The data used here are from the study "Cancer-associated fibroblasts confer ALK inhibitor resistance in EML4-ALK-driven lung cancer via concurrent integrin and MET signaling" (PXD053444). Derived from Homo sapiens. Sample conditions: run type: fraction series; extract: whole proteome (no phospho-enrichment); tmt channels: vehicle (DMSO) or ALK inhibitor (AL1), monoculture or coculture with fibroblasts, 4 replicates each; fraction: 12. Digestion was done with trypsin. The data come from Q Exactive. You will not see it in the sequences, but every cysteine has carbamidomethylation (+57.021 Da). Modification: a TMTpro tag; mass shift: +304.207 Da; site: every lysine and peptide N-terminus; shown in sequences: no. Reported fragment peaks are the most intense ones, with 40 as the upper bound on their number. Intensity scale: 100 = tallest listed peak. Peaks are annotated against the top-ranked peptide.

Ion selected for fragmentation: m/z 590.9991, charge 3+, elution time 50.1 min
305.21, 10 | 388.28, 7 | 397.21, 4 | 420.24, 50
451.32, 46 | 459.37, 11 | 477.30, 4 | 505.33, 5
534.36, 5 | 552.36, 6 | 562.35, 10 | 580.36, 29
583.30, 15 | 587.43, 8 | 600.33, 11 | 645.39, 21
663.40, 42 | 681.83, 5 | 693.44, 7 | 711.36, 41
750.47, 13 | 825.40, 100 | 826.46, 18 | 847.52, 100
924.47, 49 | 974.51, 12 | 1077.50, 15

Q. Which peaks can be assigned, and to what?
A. 451.32: y1 +K, 580.36: y2 +E, 693.44: y3 +I, 750.47: y4 +G, 847.52: y5 +P, 420.24: b1 +D, 583.30: b2 +Y, 711.36: b3 +Q, 825.40: b4 +N, 924.47: b5 +V, 562.35: y2-H2O, 397.21: internal PGIE, 305.21: tag ion

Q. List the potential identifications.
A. DYQNVPGIEK (near certain, 99%)

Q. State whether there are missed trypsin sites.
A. No.

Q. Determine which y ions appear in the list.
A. y1, y2, y3, y4 and y5.